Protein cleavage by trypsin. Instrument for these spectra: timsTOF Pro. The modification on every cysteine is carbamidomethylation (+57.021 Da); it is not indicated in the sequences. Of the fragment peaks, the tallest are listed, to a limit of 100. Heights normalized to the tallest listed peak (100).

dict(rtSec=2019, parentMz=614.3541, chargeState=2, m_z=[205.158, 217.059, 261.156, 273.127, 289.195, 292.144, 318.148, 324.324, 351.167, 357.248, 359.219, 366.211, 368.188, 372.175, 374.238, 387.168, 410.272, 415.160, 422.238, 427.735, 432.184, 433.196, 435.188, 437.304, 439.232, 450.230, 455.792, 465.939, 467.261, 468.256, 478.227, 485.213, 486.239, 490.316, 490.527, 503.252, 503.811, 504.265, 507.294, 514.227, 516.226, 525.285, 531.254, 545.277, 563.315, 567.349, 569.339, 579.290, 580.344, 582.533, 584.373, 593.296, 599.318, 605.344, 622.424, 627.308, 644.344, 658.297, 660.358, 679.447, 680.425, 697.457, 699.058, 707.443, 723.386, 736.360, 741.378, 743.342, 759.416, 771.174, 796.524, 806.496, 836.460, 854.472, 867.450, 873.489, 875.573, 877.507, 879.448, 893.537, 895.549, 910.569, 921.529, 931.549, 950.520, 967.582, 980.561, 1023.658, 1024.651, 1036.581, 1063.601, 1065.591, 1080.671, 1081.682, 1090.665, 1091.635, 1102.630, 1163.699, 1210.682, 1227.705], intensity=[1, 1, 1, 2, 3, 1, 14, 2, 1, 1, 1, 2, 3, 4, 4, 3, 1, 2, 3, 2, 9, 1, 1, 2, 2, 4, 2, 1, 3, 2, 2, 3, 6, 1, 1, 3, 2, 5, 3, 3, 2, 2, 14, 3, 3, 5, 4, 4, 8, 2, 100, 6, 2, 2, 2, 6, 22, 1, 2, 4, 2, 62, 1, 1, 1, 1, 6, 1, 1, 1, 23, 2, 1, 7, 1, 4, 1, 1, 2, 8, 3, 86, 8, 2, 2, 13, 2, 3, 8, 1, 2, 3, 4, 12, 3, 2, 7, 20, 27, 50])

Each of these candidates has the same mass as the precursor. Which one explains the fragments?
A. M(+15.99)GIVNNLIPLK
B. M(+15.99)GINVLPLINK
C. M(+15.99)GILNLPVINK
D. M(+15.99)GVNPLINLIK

(B)

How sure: 99%
Marked peaks:
y2 261.16
y3 374.24
y5 584.37
y6 697.46
y7 796.52
y8 910.57
y8++ 455.79
y9 1023.66
y10 1080.67
b3 318.15
b4 432.18
b5 531.25
b6 644.34
b8 854.47
b9 967.58
y5-NH3 567.35
y6-NH3 680.43
y8-NH3 893.54
y9-NH3++ 503.81
b4-CH4SO 368.19
b4-NH3 415.16
b5-CH4SO 467.26
b5-NH3 514.23
b6-CH4SO 580.34
b6-NH3 627.31
b7-H2O 723.39
b8-H2O 836.46
b9-NH3 950.52
b10-H2O 1063.60
prec-H2O++ 605.34
prec 1227.71